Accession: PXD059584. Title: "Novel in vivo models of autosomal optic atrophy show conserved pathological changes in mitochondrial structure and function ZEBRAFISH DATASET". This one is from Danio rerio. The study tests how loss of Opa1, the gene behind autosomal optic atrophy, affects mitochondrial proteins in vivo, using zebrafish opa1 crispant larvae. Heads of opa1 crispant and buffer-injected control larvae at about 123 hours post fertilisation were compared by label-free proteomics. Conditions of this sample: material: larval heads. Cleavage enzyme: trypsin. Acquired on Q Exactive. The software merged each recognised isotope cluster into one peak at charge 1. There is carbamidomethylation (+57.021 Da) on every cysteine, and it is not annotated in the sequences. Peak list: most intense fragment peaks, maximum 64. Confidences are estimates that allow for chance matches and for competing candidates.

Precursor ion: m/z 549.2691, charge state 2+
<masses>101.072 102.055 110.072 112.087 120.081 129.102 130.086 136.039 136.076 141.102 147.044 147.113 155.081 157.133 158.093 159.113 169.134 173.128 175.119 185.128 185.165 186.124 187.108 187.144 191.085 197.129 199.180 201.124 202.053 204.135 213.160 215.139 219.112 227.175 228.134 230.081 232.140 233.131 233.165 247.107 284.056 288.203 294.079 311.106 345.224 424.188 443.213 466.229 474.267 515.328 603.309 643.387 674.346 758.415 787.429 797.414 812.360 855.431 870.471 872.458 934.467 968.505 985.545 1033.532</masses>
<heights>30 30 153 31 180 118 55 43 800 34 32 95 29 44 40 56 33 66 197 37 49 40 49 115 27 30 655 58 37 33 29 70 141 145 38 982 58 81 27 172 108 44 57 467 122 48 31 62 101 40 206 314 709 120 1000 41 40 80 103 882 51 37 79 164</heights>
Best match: YM[Oxidation]IAEELGR 99%
Modifications: oxidation on M2 | Error: +1.2 ppm | Matched intensity: 42% | Protein match: Titin isoform X1 (ttn.1, A0AC58GHJ4) | Measured neutral mass: 1096.524 Da | Residues whose order the peaks leave open: none
Fragment assignments:
- 102.055: imm E
- 112.087: imm R-NH3
- 136.076: imm Y
- 158.093: y1-NH3
- 175.119: y1
- 232.140: y2
- 247.107: b2-CH4SO
- 311.106: b2
- 345.224: y3
- 424.188: b3
- 443.213: int. IAEE
- 474.267: y4
- 603.309: y5
- 674.346: y6
- 787.429: y7
- 870.471: y8-CH4SO
- 934.467: y8